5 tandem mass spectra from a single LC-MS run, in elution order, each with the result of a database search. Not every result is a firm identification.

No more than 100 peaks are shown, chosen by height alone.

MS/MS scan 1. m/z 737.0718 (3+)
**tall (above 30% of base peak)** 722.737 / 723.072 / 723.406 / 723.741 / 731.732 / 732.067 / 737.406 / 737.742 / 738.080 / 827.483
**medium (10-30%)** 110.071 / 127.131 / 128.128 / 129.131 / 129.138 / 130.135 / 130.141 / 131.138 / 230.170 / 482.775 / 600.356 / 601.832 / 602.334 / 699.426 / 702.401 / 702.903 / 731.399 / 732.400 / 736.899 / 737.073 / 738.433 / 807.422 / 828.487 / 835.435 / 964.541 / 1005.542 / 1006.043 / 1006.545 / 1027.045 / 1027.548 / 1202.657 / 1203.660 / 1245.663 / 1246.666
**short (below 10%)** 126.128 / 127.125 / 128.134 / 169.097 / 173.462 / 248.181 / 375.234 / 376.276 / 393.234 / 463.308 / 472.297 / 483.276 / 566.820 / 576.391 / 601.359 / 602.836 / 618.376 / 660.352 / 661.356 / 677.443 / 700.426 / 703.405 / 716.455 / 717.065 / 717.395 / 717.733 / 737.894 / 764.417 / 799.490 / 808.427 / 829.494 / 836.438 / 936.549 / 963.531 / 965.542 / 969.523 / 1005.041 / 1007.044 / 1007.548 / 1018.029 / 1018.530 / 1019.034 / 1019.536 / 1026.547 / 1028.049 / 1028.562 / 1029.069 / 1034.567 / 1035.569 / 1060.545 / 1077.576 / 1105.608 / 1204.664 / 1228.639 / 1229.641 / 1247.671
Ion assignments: {"376.28": "y1", "827.48": "y5", "964.54": "y6", "482.78": "y6^2+", "600.36": "b3", "699.43": "b4", "110.07": "Imm-H", "230.17": "cleaved tag", "126.13": "reporter", "127.13": "reporter", "127.13": "reporter", "128.13": "reporter", "128.13": "reporter", "129.13": "reporter", "129.14": "reporter", "130.14": "reporter", "130.14": "reporter", "131.14": "reporter", "483.28": "y6^2+ isotope", "601.36": "b3 isotope", "700.43": "b4 isotope", "828.49": "y5 isotope", "829.49": "y5 2nd isotope", "965.54": "y6 isotope"}
Possible identities:
#1 (tmt)-IQEVTEESPHQPEPK(tmt) via the M+3 peak - 60%

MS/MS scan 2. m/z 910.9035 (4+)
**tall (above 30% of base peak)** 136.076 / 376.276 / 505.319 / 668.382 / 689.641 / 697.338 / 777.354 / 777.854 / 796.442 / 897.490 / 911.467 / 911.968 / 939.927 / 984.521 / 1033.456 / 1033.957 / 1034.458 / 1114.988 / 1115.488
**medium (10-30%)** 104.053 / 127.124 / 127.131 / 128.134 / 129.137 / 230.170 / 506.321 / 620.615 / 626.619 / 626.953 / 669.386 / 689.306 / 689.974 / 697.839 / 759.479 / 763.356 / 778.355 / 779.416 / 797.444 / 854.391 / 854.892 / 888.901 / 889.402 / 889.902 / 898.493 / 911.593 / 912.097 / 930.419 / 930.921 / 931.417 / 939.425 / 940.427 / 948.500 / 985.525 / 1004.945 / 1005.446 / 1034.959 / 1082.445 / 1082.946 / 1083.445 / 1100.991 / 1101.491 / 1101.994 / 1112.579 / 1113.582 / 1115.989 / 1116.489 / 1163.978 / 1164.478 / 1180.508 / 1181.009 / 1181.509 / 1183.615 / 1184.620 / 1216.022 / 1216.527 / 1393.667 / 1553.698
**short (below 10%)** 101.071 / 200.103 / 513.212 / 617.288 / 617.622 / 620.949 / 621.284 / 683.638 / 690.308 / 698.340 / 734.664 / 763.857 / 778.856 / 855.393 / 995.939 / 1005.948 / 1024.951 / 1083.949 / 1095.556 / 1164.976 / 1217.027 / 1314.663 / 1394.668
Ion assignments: {"376.28": "y1", "505.32": "y2", "668.38": "y3", "796.44": "y4", "897.49": "y5", "984.52": "y6", "1112.58": "y7", "1183.62": "y8", "1314.66": "y9", "995.94": "y15^2+", "759.48": "b3", "1393.67": "b8", "697.34": "b8^2+", "1553.70": "b9", "777.35": "b9^2+", "854.39": "b11^2+", "1082.45": "b15^2+", "1163.98": "b16^2+", "779.42": "y4-NH3", "1095.56": "y7-NH3", "888.90": "b12-H3PO4^2+", "939.43": "b13-H3PO4^2+", "1004.95": "b14-H3PO4^2+", "1033.46": "b15-H3PO4^2+", "1114.99": "b16-H3PO4^2+", "1180.51": "b17-H3PO4^2+", "1216.02": "b18-H3PO4^2+", "200.10": "internal-AQ", "101.07": "Imm-Q", "104.05": "Imm-M", "136.08": "Imm-Y", "230.17": "cleaved tag", "127.12": "reporter", "127.13": "reporter", "128.13": "reporter", "129.14": "reporter", "506.32": "y2 isotope", "669.39": "y3 isotope", "697.84": "b8^2+ isotope", "698.34": "b8^2+ 2nd isotope", "777.85": "b9^2+ isotope", "778.36": "b9^2+ 2nd isotope", "778.86": "b9^2+ 3rd isotope", "797.44": "y4 isotope", "854.89": "b11^2+ isotope", "855.39": "b11^2+ 2nd isotope", "889.40": "b12-H3PO4^2+ isotope", "889.90": "b12-H3PO4^2+ 2nd isotope", "898.49": "y5 isotope", "939.93": "b13-H3PO4^2+ isotope", "940.43": "b13-H3PO4^2+ 2nd isotope", "985.53": "y6 isotope", "1005.45": "b14-H3PO4^2+ isotope", "1005.95": "b14-H3PO4^2+ 2nd isotope", "1033.96": "b15-H3PO4^2+ isotope", "1034.46": "b15-H3PO4^2+ 2nd isotope", "1034.96": "b15-H3PO4^2+ 3rd isotope", "1082.95": "b15^2+ isotope", "1083.45": "b15^2+ 2nd isotope", "1083.95": "b15^2+ 3rd isotope", "1113.58": "y7 isotope", "1115.49": "b16-H3PO4^2+ isotope", "1115.99": "b16-H3PO4^2+ 2nd isotope", "1116.49": "b16-H3PO4^2+ 3rd isotope", "1164.48": "b16^2+ isotope", "1164.98": "b16^2+ 2nd isotope", "1181.01": "b17-H3PO4^2+ isotope", "1181.51": "b17-H3PO4^2+ 2nd isotope", "1184.62": "y8 isotope", "1216.53": "b18-H3PO4^2+ isotope", "1217.03": "b18-H3PO4^2+ 2nd isotope", "1394.67": "b8 isotope"}
Possible identities:
#1 (tmt)-GK(tmt)DTC(cam)EEDC(cam)PGS(ph)TMGYMAQSTQYEK(tmt) - 95%
PTMs: a TMT 6/10/11-plex tag on the N-terminus, a TMT 6/10/11-plex tag on K2, carbamidomethylation on C5, carbamidomethylation on C9, phosphorylation on S12 and a TMT 6/10/11-plex tag on K25; Theoretical neutral mass: 3639.5847 Da; Mass error: +0.0 ppm; Bond coverage: 15 of 24; Order not shown by the fragments: G1-D3, T4-D8, S12-G15

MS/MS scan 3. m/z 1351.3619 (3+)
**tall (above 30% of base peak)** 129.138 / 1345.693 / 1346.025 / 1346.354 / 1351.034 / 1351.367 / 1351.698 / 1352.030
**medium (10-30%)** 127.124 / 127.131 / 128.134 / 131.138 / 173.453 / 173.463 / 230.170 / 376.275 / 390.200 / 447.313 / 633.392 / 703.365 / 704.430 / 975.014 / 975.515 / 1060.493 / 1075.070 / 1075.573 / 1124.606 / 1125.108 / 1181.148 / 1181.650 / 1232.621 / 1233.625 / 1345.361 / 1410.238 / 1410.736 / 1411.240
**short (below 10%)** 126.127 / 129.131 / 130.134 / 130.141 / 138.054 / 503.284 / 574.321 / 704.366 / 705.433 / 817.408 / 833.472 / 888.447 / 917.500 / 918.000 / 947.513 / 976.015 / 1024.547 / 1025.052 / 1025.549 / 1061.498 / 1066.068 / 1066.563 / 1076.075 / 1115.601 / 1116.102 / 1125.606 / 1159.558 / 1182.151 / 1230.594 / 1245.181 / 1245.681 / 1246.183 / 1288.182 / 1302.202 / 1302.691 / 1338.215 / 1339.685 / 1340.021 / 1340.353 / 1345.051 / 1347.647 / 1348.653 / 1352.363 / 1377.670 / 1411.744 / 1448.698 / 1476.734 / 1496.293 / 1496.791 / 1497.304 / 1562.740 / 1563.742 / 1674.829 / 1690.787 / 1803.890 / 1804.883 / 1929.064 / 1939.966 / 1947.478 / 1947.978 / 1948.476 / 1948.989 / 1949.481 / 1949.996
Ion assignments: {"376.28": "y1", "447.31": "y2", "633.39": "y3", "704.43": "y4", "833.47": "y5", "947.51": "y6", "1232.62": "y9", "1347.65": "y10", "1448.70": "y11", "1562.74": "y12", "1690.79": "y13", "1803.89": "y14", "1288.18": "y19^2+", "1496.29": "y23^2+", "390.20": "b1", "503.28": "b2", "574.32": "b3", "703.37": "b4", "817.41": "b5", "888.45": "b6", "1060.49": "b8", "1159.56": "b9", "1230.59": "b10", "1377.67": "b11", "1476.73": "b12", "917.50": "b13^2+", "975.01": "b14^2+", "1024.55": "b15^2+", "1075.07": "b16^2+", "1124.61": "b17^2+", "1181.15": "b18^2+", "1245.18": "b19^2+", "1302.20": "b20^2+", "1410.24": "b22^2+", "1066.07": "b16-H2O^2+", "1115.60": "b17-H2O^2+", "1345.36": "precursor-NH3^3+", "1351.03": "precursor^3+", "230.17": "cleaved tag", "126.13": "reporter", "127.12": "reporter", "127.13": "reporter", "128.13": "reporter", "129.13": "reporter", "129.14": "reporter", "130.13": "reporter", "130.14": "reporter", "131.14": "reporter", "704.37": "b4 isotope", "705.43": "y4 isotope", "918.00": "b13^2+ isotope", "975.52": "b14^2+ isotope", "976.02": "b14^2+ 2nd isotope", "1025.05": "b15^2+ isotope", "1025.55": "b15^2+ 2nd isotope", "1061.50": "b8 isotope", "1066.56": "b16-H2O^2+ isotope", "1075.57": "b16^2+ isotope", "1076.08": "b16^2+ 2nd isotope", "1116.10": "b17-H2O^2+ isotope", "1125.11": "b17^2+ isotope", "1125.61": "b17^2+ 2nd isotope", "1181.65": "b18^2+ isotope", "1182.15": "b18^2+ 2nd isotope", "1233.63": "y9 isotope", "1245.68": "b19^2+ isotope", "1246.18": "b19^2+ 2nd isotope", "1345.69": "precursor-NH3^3+ isotope", "1346.03": "precursor-NH3^3+ 2nd isotope", "1346.35": "precursor-NH3^3+ 3rd isotope", "1348.65": "y10 isotope", "1351.37": "precursor^3+ isotope", "1351.70": "precursor^3+ 2nd isotope", "1352.03": "precursor^3+ 3rd isotope", "1410.74": "b22^2+ isotope", "1411.24": "b22^2+ 2nd isotope", "1411.74": "b22^2+ 3rd isotope", "1496.79": "y23^2+ isotope", "1497.30": "y23^2+ 2nd isotope", "1563.74": "y12 isotope", "1804.88": "y14 isotope"}
Possible identities:
#1 (tmt)-C(cam)LAENAGDVAFVK(tmt)DVTVLQNTDGNNNEAWAK(tmt) via the M+1 peak - 99%
PTMs: a TMT 6/10/11-plex tag on the N-terminus, carbamidomethylation on C1, a TMT 6/10/11-plex tag on K13 and a TMT 6/10/11-plex tag on K31; Theoretical neutral mass: 4050.0725 Da; Bond coverage: 27 of 30; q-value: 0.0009; Order not shown by the fragments: G7-D8, G23-N25

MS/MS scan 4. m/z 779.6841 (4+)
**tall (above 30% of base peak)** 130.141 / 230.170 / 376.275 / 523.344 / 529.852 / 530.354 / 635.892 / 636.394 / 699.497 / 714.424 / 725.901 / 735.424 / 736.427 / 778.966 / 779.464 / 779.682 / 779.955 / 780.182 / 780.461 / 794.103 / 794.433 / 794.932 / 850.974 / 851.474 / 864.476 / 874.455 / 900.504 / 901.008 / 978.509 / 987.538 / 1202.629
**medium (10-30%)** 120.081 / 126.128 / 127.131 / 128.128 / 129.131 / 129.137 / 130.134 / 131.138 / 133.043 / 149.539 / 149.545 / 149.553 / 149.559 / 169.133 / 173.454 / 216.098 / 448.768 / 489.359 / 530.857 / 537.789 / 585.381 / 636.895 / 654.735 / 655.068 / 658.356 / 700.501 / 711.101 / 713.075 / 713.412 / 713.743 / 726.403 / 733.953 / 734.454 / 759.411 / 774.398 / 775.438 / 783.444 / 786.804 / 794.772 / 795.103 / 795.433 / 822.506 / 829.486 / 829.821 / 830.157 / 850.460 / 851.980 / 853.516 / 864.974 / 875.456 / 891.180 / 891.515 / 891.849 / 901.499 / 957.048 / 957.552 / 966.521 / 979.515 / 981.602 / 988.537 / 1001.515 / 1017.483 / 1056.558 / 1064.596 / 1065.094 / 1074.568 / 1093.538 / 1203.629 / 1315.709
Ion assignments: {"376.28": "y1", "523.34": "y2", "735.42": "y4", "978.51": "y7", "1093.54": "y8", "725.90": "y9^2+", "794.43": "y10^2+", "850.97": "y11^2+", "900.50": "y12^2+", "957.05": "y13^2+", "1064.60": "y15^2+", "585.38": "b3", "714.42": "b4", "874.46": "b5", "987.54": "b6", "1074.57": "b7", "1202.63": "b8", "1315.71": "b9", "713.08": "b14^3+", "794.10": "b17^3+", "1056.56": "b7-H2O", "216.10": "internal-SQ", "120.08": "Imm-F", "133.04": "Imm-C(cam)", "230.17": "cleaved tag", "126.13": "reporter", "127.13": "reporter", "128.13": "reporter", "129.13": "reporter", "129.14": "reporter", "130.13": "reporter", "130.14": "reporter", "131.14": "reporter", "713.41": "b14^3+ isotope", "713.74": "b14^3+ 2nd isotope", "726.40": "y9^2+ isotope", "736.43": "y4 isotope", "794.93": "y10^2+ isotope", "795.43": "y10^2+ 2nd isotope", "851.47": "y11^2+ isotope", "851.98": "y11^2+ 2nd isotope", "875.46": "b5 isotope", "901.01": "y12^2+ isotope", "957.55": "y13^2+ isotope", "979.52": "y7 isotope", "988.54": "b6 isotope", "1065.09": "y15^2+ isotope", "1203.63": "b8 isotope"}
Possible identities:
#1 (tmt)-LIEEC(cam)ISQIVLHK(tmt)N(deam)GADPDFK(tmt) via the M+1 peak - 90%
PTMs: a TMT 6/10/11-plex tag on the N-terminus, carbamidomethylation on C5, a TMT 6/10/11-plex tag on K13, deamidation on N14 and a TMT 6/10/11-plex tag on K21; Theoretical neutral mass: 3113.7040 Da; Bond coverage: 15 of 20; Order not shown by the fragments: L1-E3, G15-D17, P18-D19

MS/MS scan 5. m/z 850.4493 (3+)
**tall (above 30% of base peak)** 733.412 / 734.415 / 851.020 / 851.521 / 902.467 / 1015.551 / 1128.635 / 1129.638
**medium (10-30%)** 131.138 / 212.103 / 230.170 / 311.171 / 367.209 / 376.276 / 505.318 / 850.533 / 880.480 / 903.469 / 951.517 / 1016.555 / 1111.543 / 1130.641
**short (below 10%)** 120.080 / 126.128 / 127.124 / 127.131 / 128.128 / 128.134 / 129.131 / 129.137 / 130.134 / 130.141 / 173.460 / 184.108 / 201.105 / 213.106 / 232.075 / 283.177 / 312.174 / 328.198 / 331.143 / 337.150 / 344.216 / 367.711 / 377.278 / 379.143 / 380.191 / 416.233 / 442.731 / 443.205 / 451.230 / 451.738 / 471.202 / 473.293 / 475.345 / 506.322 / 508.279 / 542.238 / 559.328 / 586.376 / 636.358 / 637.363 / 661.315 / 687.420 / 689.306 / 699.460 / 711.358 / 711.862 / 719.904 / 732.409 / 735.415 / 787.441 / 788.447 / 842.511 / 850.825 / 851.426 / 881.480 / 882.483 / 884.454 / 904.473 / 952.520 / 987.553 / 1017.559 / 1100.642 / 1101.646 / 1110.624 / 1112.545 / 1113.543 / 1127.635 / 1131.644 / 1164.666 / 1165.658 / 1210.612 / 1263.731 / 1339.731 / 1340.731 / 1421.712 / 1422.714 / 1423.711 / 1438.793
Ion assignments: {"376.28": "y1", "505.32": "y2", "636.36": "y3", "733.41": "y4", "367.21": "y4^2+", "880.48": "y5", "951.52": "y6", "1111.54": "y7", "1210.61": "y8", "1421.71": "y10", "711.36": "y10^2+", "559.33": "b3", "787.44": "b4", "902.47": "b5", "451.74": "b5^2+", "1015.55": "b6", "508.28": "b6^2+", "1128.64": "b7", "1339.73": "b9", "1438.79": "b10", "719.90": "b10^2+", "884.45": "b5-H2O", "442.73": "b5-H2O^2+", "1110.62": "b7-H2O", "987.55": "a6", "1100.64": "a7", "184.11": "internal-PN-CO", "212.10": "internal-PN", "232.08": "internal-C(cam)A", "311.17": "internal-PNV", "331.14": "internal-VC(cam)A", "379.14": "internal-C(cam)AF", "471.20": "internal-PNVC(cam)", "542.24": "internal-PNVC(cam)A", "689.31": "internal-PNVC(cam)AF", "120.08": "Imm-F", "230.17": "cleaved tag", "126.13": "reporter", "127.12": "reporter", "127.13": "reporter", "128.13": "reporter", "128.13": "reporter", "129.13": "reporter", "129.14": "reporter", "130.13": "reporter", "130.14": "reporter", "131.14": "reporter", "213.11": "internal-PN isotope", "312.17": "internal-PNV isotope", "367.71": "y4^2+ isotope", "377.28": "y1 isotope", "506.32": "y2 isotope", "637.36": "y3 isotope", "711.86": "y10^2+ isotope", "734.42": "y4 isotope", "735.42": "y4 2nd isotope", "788.45": "b4 isotope", "881.48": "y5 isotope", "882.48": "y5 2nd isotope", "903.47": "b5 isotope", "904.47": "b5 2nd isotope", "952.52": "y6 isotope", "1016.56": "b6 isotope", "1017.56": "b6 2nd isotope", "1101.65": "a7 isotope", "1112.55": "y7 isotope", "1113.54": "y7 2nd isotope", "1129.64": "b7 isotope", "1130.64": "b7 2nd isotope", "1131.64": "b7 3rd isotope", "1340.73": "b9 isotope", "1422.71": "y10 isotope", "1423.71": "y10 2nd isotope"}
Possible identities:
#1 (tmt)-DTIK(succ)DLLPNVC(cam)AFPMEK(tmt) - 90%
PTMs: a TMT 6/10/11-plex tag on the N-terminus, succinylation on K4, carbamidomethylation on C11 and a TMT 6/10/11-plex tag on K17; Theoretical neutral mass: 2548.3323 Da; Mass error: -2.4 ppm; Bond coverage: 13 of 16; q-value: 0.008; Order not shown by the fragments: D1-I3, P8-N9

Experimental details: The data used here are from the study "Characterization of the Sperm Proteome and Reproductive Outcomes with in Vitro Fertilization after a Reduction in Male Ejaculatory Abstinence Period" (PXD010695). This one is from Homo sapiens. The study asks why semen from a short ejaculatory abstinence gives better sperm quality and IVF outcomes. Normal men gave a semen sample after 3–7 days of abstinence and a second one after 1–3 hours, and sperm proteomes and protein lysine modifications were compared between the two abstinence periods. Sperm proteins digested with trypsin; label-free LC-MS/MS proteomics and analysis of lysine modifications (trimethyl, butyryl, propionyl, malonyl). Experimental condition: material: sperm from semen; clinical group: normal. The digestion used trypsin. Instrument = Orbitrap Fusion; fragmentation = HCD.